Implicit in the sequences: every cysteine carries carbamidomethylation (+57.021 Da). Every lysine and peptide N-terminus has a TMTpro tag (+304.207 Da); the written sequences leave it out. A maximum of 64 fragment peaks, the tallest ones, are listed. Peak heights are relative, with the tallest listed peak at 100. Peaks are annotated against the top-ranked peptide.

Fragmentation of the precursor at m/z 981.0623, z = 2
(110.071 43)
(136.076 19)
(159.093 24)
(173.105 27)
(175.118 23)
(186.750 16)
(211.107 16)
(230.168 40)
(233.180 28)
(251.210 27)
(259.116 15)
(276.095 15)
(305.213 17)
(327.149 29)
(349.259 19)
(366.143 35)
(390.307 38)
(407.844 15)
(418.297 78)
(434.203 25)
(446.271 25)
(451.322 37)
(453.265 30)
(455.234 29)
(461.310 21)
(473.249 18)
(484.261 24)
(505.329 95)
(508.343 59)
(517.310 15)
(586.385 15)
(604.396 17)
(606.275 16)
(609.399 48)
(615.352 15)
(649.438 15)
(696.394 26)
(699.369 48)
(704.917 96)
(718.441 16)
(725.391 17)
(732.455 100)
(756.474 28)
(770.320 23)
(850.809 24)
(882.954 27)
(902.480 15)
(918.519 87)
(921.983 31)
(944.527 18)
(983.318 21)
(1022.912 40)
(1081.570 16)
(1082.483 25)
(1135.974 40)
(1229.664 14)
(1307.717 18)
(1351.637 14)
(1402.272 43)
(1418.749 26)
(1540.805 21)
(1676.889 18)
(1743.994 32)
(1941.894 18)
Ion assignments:
305.213 → tag ion
390.307 → a1
418.297 → b1
451.322 → y1
505.329 → b2
508.343 → y2
586.385 → b3-18
604.396 → b3
732.455 → b4
918.519 → b6
944.527 → y6
1229.664 → y9
Suggested sequence: LSVQGEVSTFTGK, 99%
Formula: C75[13C]14H147N17[15N]4O27
Monoisotopic mass: 1960.1126 Da
Precursor mass error: -1.3 ppm
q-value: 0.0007
Species: Homo sapiens
Residues whose order the peaks leave open: G5-E6, S8-T11

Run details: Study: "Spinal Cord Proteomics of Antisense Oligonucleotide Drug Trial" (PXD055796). Material from Homo sapiens was analysed. Experimental condition: run type: fraction series; material: spinal cord tissue; extract: high-pH reversed-phase peptide fraction; fraction: 06. Proteolysis: trypsin. Recorded with HCD fragmentation (instrument: Orbitrap Astral).